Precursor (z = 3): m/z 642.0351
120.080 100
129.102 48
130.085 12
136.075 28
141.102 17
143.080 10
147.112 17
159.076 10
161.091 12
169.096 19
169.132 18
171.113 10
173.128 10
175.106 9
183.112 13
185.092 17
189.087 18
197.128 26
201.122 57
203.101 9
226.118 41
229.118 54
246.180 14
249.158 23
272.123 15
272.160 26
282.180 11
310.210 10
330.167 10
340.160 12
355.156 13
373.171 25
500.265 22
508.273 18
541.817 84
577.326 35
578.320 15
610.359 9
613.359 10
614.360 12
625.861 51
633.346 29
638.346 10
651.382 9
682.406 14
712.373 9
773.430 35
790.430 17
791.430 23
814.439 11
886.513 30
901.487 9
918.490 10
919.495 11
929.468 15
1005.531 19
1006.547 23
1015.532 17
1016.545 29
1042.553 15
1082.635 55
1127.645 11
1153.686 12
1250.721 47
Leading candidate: STTTVALPAPVLYAHLAAK, 99%
Modifications: none
Bonds covered: 9 of 18
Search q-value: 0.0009
From protein: Piwi-like protein ergo-1 (ergo-1, O61931)
Residues: 1056-1074
Species: Caenorhabditis elegans
Observed mass: 1923.083 Da
What each peak is: 129.102 -> y1-H2O+, 130.085 -> y1-NH3+, 136.075 -> imm. Y, 147.112 -> y1+, 161.091 -> a2+, 189.087 -> b2+, 201.122 -> y2-NH3+, 272.123 -> b3-H2O+, 272.160 -> y3-NH3+, 282.180 -> internal ALP, 310.210 -> internal PVL, 373.171 -> b4-H2O+, 541.817 -> y10++, 610.359 -> y6+, 625.861 -> y12++, 682.406 -> y13++, 773.430 -> y7+, 886.513 -> y8+, 1082.635 -> y10+, 1153.686 -> y11+, 1250.721 -> y12+

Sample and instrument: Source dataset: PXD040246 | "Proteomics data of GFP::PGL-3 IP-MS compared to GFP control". This one is from Caenorhabditis elegans. Digestion protease: trypsin. Recorded with HCD fragmentation (instrument: Orbitrap Exploris 480).